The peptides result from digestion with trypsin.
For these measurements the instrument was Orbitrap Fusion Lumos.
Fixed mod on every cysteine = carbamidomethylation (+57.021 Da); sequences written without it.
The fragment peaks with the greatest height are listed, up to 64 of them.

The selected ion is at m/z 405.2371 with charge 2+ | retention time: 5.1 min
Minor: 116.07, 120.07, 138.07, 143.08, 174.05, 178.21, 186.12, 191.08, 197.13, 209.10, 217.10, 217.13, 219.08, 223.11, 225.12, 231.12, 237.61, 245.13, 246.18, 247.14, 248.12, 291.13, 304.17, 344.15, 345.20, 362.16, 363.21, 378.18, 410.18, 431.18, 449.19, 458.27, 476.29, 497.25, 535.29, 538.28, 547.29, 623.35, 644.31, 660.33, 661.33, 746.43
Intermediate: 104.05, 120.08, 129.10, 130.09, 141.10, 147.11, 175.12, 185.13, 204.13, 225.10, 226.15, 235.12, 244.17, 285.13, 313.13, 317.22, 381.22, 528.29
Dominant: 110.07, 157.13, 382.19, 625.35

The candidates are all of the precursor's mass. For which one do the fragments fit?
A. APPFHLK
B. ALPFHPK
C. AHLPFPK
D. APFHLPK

B

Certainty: 95%
Annotated peaks: 110.07 is Imm-H | 120.08 is Imm-F | 129.10 is y(1)-H2O+ | 130.09 is y(1)-NH3+ | 147.11 is y(1)+ | 157.13 is a(2)+ | 185.13 is b(2)+ | 217.13 is int(PF-CO) | 226.15 is y(2)-H2O+ | 235.12 is int(HP) | 244.17 is y(2)+ | 245.13 is int(PF) | 285.13 is int(FH) | 363.21 is y(3)-H2O+ | 381.22 is y(3)+ | 382.19 is int(PFH) | 528.29 is y(4)+ | 625.35 is y(5)+